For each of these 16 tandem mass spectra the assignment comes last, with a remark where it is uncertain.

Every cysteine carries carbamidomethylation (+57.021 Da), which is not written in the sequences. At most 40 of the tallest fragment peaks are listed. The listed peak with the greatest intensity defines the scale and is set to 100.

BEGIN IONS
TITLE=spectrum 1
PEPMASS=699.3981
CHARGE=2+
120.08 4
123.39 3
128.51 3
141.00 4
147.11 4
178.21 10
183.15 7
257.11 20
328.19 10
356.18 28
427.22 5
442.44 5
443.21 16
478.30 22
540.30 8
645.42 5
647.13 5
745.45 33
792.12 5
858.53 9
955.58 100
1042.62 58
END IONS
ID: [Formyl]-LDVSPITDIIGVK
Conf.: strong, 85%
Lower-ranked matches: anything else [very weak, 15%]
Mods: formylation on the N-terminus
Error: +0.2 ppm
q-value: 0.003
Measured neutral mass: 1396.782 Da
What each peak is: y1 +K 147.11, y7 745.45, y8 +I 858.53, y9 +P 955.58, y9²⁺ 478.30, y10 +S 1042.62, b2 +[Formyl]-LD 257.11, b3 +V 356.18, b4 +S 443.21, a3 328.19, internal PITD 427.22

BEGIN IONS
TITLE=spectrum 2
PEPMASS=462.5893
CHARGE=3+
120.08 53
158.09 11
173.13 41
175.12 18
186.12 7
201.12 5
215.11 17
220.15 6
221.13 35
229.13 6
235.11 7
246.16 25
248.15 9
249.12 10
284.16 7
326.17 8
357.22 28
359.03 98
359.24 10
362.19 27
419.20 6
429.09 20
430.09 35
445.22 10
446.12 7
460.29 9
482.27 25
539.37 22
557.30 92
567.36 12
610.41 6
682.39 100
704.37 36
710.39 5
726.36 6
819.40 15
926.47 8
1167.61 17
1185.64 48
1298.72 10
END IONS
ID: SIRPLDFD[Dehydrated]TIAR
Conf.: strong, 90%
Mods: dehydration on D8
Error: -0.2 ppm
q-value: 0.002
Measured neutral mass: 1384.746 Da
What each peak is: y1 +R 175.12, y2 +A 246.16, y3 +I 359.24, y4 +T 460.29, y5 +D[Dehydrated] 557.30, y6 +F 704.37, y7 +D 819.40, y10 +RPL 1185.64, y11 +I 1298.72, b2 +SI 201.12, b3 +R 357.22, b5 +PL 567.36, b6 +D 682.39, b8 +FD[Dehydrated] 926.47, y1-NH3 158.09, y2-NH3 229.13, a2 173.13, a5 539.37, internal PLD 326.17, internal RPLD 482.27, F immonium 120.08

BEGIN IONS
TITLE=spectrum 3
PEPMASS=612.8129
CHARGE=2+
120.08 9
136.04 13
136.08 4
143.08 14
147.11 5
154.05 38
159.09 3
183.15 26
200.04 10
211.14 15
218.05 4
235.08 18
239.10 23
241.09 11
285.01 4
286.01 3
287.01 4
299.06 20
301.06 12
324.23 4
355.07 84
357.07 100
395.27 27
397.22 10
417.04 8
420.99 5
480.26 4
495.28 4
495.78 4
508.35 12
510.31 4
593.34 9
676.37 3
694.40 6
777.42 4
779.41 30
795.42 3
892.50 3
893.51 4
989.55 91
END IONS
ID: SM[Oxidation]PIWLTTMK at M+1
Conf.: very strong, 99%
Mods: oxidation on M2
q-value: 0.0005
Protein: Fatty-acid amide hydrolase 2-B (LOC113492604, A0A7E5VCC2)
Measured neutral mass: 1223.611 Da (M+1 peak)
What each peak is: y1 +K 147.11, y4 +TTM 480.26, y5 +L 593.34, y6 +W 779.41, y7 +I 892.50, y8 +P 989.55, y8²⁺ 495.28, b2 +SM[Oxidation] 235.08, internal PIW 397.22, internal PIWL 510.31, W immonium 159.09, y8²⁺ 13C 495.78, y7 13C 893.51

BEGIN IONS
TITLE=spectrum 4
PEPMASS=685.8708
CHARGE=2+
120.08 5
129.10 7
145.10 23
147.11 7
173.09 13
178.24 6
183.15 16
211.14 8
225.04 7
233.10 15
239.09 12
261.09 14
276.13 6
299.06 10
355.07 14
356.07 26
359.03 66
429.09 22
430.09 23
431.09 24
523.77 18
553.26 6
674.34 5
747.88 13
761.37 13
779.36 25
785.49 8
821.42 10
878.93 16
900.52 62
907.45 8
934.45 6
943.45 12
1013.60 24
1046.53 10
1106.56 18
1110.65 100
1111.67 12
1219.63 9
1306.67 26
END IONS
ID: MEPLN[Deamidated]NLQVAIK
Conf.: strong, 85%
Lower-ranked matches: anything else [very weak, 15%]
Mods: deamidation on N5
Error: -0.4 ppm
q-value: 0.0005
Measured neutral mass: 1369.727 Da
What each peak is: y1 +K 147.11, y7 785.49, y8 +N[Deamidated] 900.52, y9 +L 1013.60, y10 +P 1110.65, b2 +ME 261.09, y1-H2O 129.10, a2 233.10

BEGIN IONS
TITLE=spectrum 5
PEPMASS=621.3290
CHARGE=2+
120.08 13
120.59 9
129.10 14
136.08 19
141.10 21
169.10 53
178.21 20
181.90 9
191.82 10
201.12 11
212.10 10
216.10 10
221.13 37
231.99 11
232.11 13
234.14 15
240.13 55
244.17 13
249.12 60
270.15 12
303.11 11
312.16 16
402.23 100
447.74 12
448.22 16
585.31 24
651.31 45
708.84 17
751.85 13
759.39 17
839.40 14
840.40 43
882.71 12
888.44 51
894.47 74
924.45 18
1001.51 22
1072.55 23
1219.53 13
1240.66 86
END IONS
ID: APALEELDPASK at M+1
Conf.: very strong, 99%
Mods: none
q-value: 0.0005
Protein: Large ribosomal subunit protein mL54 (LOC113499201, A0A7E5W404)
Measured neutral mass: 1240.643 Da (M+1 peak)
What each peak is: y2 +SK 234.14, y4 +PA 402.23, y7 +ELD 759.39, y8 +E 888.44, y9 +L 1001.51, y10 +A 1072.55, y11²⁺ +P 585.31, b2 +AP 169.10, b3 +A 240.13, b8 839.40, y1-H2O 129.10, a2 141.10, b8 13C 840.40

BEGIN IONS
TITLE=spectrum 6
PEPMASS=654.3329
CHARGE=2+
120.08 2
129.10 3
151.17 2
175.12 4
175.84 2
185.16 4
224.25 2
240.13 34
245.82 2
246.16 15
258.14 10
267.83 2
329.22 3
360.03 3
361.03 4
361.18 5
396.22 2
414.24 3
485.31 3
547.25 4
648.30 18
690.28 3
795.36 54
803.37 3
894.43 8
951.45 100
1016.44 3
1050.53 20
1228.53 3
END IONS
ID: GSLVGVFTADN[Deamidated]AR
Conf.: very strong, 99%
Mods: deamidation on N11
Error: -0.4 ppm
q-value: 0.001
Protein: Cystathionine beta-synthase (LOC113504890, A0A7E5WSQ6)
Measured neutral mass: 1306.651 Da
What each peak is: y1 +R 175.12, y2 +A 246.16, y3 +N[Deamidated] 361.18, y5 +AD 547.25, y6 +T 648.30, y7 +F 795.36, y8 +V 894.43, y9 +G 951.45, y10 +V 1050.53, b3 +GSL 258.14, b5 +VG 414.24, b3-H2O 240.13, F immonium 120.08

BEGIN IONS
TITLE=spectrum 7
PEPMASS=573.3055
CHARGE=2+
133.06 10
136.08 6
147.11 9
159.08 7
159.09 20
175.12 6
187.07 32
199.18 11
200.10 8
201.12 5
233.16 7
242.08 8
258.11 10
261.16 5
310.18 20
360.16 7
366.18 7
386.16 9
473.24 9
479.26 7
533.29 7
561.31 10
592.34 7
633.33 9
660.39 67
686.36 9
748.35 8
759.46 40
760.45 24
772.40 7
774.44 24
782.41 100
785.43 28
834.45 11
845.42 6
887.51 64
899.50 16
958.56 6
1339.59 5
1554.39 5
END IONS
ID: DAAQVVSWIR at M+1
Conf.: strong, 90%
Mods: none
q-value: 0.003
Measured neutral mass: 1144.596 Da (M+1 peak)
What each peak is: y1 +R 175.12, y4 +SWI 561.31, y5 +V 660.39, y6 +V 759.46, y7 +Q 887.51, y8 +A 958.56, b2 +DA 187.07, b3 +A 258.11, b4 +Q 386.16, a2 159.08, internal AQ 200.10, W immonium 159.09

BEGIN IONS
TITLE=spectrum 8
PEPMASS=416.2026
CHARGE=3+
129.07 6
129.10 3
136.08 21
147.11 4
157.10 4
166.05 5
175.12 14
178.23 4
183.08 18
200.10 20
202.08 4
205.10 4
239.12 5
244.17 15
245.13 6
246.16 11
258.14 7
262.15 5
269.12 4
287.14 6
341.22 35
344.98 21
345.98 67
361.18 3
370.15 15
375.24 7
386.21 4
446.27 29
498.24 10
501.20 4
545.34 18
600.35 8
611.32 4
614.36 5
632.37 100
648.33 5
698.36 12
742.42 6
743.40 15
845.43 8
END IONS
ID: GAASNFSIHDAR at M+1
Conf.: strong, 85%
Lower-ranked matches: anything else [very weak, 15%]
Mods: none
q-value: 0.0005
Protein: Hemolin (LOC113500009, A0A7E5W7H7)
Measured neutral mass: 1245.586 Da (M+1 peak)
What each peak is: y1 +R 175.12, y2 +A 246.16, y3 +D 361.18, y4 +H 498.24, y5 +I 611.32, y6 +S 698.36, y7 +F 845.43, b2 +GA 129.07, b3 +A 200.10, b4 +S 287.14, b4-H2O 269.12

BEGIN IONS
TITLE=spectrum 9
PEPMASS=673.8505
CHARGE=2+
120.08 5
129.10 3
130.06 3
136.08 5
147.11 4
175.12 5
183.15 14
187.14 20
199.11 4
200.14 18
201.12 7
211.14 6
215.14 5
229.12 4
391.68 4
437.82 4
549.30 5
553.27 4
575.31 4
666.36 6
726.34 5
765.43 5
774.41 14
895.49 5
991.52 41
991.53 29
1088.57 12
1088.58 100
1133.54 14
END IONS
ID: WAPPEVLNYTR at M+1
Conf.: very strong, 99%
Mods: none
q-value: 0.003
Measured neutral mass: 1345.686 Da (M+1 peak)
What each peak is: y1 +R 175.12, y5 666.36, y6 +V 765.43, y8 +PE 991.53, y9 +P 1088.58, internal EV-CO 201.12, internal EV 229.12, Y immonium 136.08

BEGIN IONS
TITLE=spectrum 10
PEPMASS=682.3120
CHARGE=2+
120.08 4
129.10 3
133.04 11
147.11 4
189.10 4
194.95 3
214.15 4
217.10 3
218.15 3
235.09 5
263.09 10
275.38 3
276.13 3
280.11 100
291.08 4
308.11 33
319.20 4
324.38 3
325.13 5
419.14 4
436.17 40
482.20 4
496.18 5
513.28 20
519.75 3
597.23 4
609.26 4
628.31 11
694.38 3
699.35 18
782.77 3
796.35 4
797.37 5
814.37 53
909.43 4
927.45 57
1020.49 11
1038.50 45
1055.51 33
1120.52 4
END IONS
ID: CFQLDADGHTAK at M+1
Conf.: very strong, 99%
Mods: only the fixed ones
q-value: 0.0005
Measured neutral mass: 1362.609 Da (M+1 peak)
What each peak is: y1 +K 147.11, y2 +A 218.15, y3 +T 319.20, y5 +GH 513.28, y6 +D 628.31, y7 +A 699.35, y8 +D 814.37, y9 +L 927.45, y10 +Q 1055.51, b2 +CF 308.11, b3 +Q 436.17, y1-H2O 129.10, y8-H2O 796.35, y9-H2O 909.43, y10-NH3 1038.50, y10-NH3²⁺ 519.75, b3-NH3 419.14, a1 133.04, a2 280.11, internal FQ 276.13, F immonium 120.08

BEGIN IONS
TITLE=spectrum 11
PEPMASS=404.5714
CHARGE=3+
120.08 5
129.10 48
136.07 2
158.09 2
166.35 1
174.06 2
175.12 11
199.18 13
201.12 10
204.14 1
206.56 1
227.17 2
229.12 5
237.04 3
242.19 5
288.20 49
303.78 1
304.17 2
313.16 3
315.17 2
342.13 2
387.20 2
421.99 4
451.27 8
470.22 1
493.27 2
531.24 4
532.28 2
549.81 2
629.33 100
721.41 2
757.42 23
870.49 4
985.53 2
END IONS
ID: ILDIKPEDLR
Conf.: very strong, 99%
Mods: none
Error: +0.2 ppm
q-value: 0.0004
Measured neutral mass: 1210.692 Da
What each peak is: y1 +R 175.12, y2 +L 288.20, y4 +ED 532.28, y5 +P 629.33, y5²⁺ 315.17, y6 +K 757.42, y7 +I 870.49, y8 +D 985.53, y8²⁺ 493.27, y9²⁺ +L 549.81, b2 +IL 227.17, y1-NH3 158.09, a2 199.18, internal LD-CO 201.12, internal LD 229.12, internal IK 242.19, internal PED 342.13, internal KPED 470.22

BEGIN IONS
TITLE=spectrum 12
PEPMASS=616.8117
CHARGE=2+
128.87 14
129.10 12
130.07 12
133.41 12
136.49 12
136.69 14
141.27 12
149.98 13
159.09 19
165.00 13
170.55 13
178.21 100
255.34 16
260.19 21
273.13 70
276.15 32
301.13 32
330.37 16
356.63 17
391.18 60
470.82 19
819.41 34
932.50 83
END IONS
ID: NWLDLSLN[Deamidated]EK
Conf.: moderate, 80%
Lower-ranked matches: anything else [very weak, 20%]
Measured neutral mass: 1231.609 Da
What each peak is: y2 +EK 276.15, y3 +N[Deamidated] 391.18, y7 819.41, y8 +L 932.50, b2 +NW 301.13, y1-H2O 129.10, a2 273.13, W immonium 159.09

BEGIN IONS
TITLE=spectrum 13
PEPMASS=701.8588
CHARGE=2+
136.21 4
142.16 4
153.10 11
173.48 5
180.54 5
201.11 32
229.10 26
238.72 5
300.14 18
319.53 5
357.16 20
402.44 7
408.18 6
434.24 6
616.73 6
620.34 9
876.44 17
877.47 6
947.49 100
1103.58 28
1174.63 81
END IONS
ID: PMAGVAQQSVTASR
Conf.: very strong, 99%
Mods: none
Error: -0.3 ppm
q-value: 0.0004
Measured neutral mass: 1401.703 Da
What each peak is: y4 434.24, y6 +SV 620.34, y8 +QQ 876.44, y9 +A 947.49, y11 +GV 1103.58, y12 +A 1174.63, b2 +PM 229.10, b3 +A 300.14, b4 +G 357.16, a2 201.11

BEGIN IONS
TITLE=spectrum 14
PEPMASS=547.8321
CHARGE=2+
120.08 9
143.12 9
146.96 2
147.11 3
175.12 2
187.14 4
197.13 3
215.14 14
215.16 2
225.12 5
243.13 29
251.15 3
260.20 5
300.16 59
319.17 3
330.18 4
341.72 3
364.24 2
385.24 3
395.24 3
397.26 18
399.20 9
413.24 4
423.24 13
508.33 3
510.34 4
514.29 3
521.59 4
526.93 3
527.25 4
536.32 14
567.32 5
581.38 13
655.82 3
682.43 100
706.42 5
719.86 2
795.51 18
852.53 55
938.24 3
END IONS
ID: [Formyl]-TLGITALHIK
Conf.: strong, 90%
Mods: formylation on the N-terminus
Error: +0.1 ppm
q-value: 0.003
Measured neutral mass: 1093.650 Da
What each peak is: y1 +K 147.11, y2 +I 260.20, y3 +H 397.26, y4 +L 510.34, y5 +A 581.38, y6 +T 682.43, y6²⁺ 341.72, y7 +I 795.51, y8 +G 852.53, b2 +[Formyl]-TL 243.13, b3 +G 300.16, b4 +I 413.24, b5 +T 514.29, b2-H2O 225.12, b6-H2O 567.32, a2 215.14, internal LH 251.15, internal TALH 423.24

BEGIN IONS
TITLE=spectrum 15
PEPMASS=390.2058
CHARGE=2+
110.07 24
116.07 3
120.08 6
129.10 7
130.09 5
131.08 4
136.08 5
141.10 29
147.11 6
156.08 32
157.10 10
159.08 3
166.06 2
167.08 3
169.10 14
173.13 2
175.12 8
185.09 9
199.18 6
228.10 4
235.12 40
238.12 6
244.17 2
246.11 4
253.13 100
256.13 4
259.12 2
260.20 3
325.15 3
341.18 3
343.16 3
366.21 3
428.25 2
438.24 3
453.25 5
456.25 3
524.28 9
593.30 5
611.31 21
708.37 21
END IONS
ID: APSASLPH
Conf.: very strong, 99%
Mods: none
Error: -0.4 ppm
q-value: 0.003
Protein: Elongation factor 1-beta' (LOC118271654, A0A2H1WH12)
Measured neutral mass: 778.397 Da
What each peak is: y1 +H 156.08, y2 +P 253.13, y3 +L 366.21, y4 +S 453.25, y5 +A 524.28, y6 +S 611.31, y7 +P 708.37, b2 +AP 169.10, b3 +S 256.13, y2-H2O 235.12, y6-H2O 593.30, b3-H2O 238.12, a2 141.10, internal SA-CO 131.08, internal PS-CO 157.10, internal SA 159.08, internal PS-H2O 167.08, internal PS 185.09, internal SAS-H2O 228.10, internal SAS 246.11, internal PSAS 343.16, internal PSASL 456.25, H immonium 110.07

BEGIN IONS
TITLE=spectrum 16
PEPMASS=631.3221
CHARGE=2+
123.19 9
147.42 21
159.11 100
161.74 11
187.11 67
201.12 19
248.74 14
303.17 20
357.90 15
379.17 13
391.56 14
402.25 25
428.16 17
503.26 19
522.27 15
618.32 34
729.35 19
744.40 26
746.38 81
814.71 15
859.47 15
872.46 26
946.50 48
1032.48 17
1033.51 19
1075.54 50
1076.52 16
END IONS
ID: SVESLQTN[Deamidated]VQR
Conf.: very strong, 98%
Mods: deamidation on N8
Error: -1.1 ppm
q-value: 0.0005
Protein: 60S ribosomal protein L13 (LOC113497028, A0A7E5VV98)
Measured neutral mass: 1260.630 Da
What each peak is: y2 +QR 303.17, y3 +V 402.25, y5 +TN[Deamidated] 618.32, y6 +Q 746.38, y7 +L 859.47, y8 +S 946.50, y9 +E 1075.54, b2 +SV 187.11, y6-NH3 729.35, a2 159.11, internal SL 201.12

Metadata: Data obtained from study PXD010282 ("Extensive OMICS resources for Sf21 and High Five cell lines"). The study's record names Spodoptera frugiperda and Trichoplusia ni. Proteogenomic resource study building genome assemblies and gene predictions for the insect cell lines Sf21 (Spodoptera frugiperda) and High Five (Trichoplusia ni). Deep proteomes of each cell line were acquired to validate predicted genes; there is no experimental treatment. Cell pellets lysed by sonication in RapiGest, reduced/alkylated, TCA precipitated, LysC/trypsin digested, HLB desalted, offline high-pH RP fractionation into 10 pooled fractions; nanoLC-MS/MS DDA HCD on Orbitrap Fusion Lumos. The protease here was trypsin. The software merged each recognised isotope cluster into one peak at charge 1.